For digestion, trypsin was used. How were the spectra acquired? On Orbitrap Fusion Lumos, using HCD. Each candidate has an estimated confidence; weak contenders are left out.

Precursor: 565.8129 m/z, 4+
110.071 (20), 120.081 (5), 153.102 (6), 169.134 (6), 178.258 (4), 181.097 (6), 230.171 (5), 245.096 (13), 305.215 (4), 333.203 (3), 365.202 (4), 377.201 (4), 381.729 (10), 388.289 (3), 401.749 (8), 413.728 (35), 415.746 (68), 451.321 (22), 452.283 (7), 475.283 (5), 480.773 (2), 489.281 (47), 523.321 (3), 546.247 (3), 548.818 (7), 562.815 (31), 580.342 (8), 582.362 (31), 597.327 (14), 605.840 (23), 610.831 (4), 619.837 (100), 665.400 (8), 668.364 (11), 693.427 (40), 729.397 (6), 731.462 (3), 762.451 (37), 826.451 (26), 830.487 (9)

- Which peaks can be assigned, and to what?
  m/z 110.071: immonium H
m/z 120.081: immonium F
m/z 245.096: internal PM[Oxidation]
m/z 305.215: whole tag
m/z 333.203: y3-CH4SO 2+
m/z 365.202: y3 2+
m/z 381.729: y4-CH4SO 2+
m/z 413.728: y4 2+
m/z 415.746: b5 2+
m/z 451.321: y1
m/z 452.283: b1
m/z 489.281: b6 2+
m/z 523.321: b2
m/z 546.247: internal HFFN
m/z 562.815: b7 2+
m/z 580.342: b3
m/z 582.362: y2
m/z 610.831: b8-H2O 2+
m/z 619.837: b8 2+
m/z 665.400: y3-CH4SO
m/z 668.364: b9 2+
m/z 693.427: b4
m/z 729.397: y3
m/z 762.451: y4-CH4SO
m/z 826.451: y4
m/z 830.487: b5

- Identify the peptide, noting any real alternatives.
  [TMTpro]-FAGLHFFNPVPM[Oxidation]MK[TMTpro], probable